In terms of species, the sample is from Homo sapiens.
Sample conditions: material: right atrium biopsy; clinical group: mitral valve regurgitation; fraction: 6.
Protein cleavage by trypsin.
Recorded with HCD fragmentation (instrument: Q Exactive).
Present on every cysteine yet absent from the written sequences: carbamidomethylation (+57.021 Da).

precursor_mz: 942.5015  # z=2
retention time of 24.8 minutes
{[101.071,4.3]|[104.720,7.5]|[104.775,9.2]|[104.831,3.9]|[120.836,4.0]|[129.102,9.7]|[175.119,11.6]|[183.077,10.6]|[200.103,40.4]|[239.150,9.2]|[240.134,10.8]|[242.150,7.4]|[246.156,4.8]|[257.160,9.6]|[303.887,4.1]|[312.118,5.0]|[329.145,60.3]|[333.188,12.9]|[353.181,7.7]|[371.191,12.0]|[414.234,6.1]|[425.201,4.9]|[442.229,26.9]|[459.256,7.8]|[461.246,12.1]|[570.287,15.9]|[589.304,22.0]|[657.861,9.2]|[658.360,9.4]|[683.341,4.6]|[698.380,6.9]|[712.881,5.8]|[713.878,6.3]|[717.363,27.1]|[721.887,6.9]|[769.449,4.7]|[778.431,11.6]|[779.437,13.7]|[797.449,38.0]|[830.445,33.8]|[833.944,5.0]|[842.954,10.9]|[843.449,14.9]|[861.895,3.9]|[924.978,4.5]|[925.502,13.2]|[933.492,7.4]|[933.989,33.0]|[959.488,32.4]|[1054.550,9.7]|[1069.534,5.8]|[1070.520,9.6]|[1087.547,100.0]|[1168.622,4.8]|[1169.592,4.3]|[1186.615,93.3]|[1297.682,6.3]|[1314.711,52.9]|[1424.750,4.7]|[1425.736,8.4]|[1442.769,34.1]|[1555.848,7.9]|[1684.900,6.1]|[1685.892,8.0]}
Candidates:
  AQELQKVQELQQQSAR [0.99]
PTMs: none; Chemical formula: C78H134N26O28; Calculated monoisotopic mass: 1882.9861 Da; Error: +1.3 ppm; Intensity explained: 90%; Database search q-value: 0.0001
Peak annotations: 175.119 is y1, 246.156 is y2, 333.188 is y3, 461.246 is y4, 589.304 is y5, 717.363 is y6, 830.445 is y7, 959.488 is y8, 1087.547 is y9, 1186.615 is y10, 1314.711 is y11, 657.861 is y11²⁺, 1442.769 is y12, 721.887 is y12²⁺, 1555.848 is y13, 778.431 is y13²⁺, 1684.900 is y14, 842.954 is y14²⁺, 200.103 is b2, 329.145 is b3, 442.229 is b4, 570.287 is b5, 698.380 is b6, 797.449 is b7, 925.502 is b8, 1054.550 is b9, 1069.534 is y9-H2O, 1070.520 is y9-NH3, 1169.592 is y10-NH3, 1297.682 is y11-NH3, 1424.750 is y12-H2O, 1425.736 is y12-NH3, 712.881 is y12-H2O²⁺, 833.944 is y14-H2O²⁺, 183.077 is b2-NH3, 312.118 is b3-NH3, 425.201 is b4-NH3, 779.437 is b7-H2O, 414.234 is a4, 933.492 is parent-H2O²⁺, 933.989 is parent-NH3²⁺, 242.150 is internal LQ, 257.160 is internal QK, 353.181 is internal QEL-H2O, 371.191 is internal QEL, 101.071 is imm(Q), 658.360 is y11²⁺ 13C, 843.449 is y14²⁺ 13C, 1685.892 is y14 13C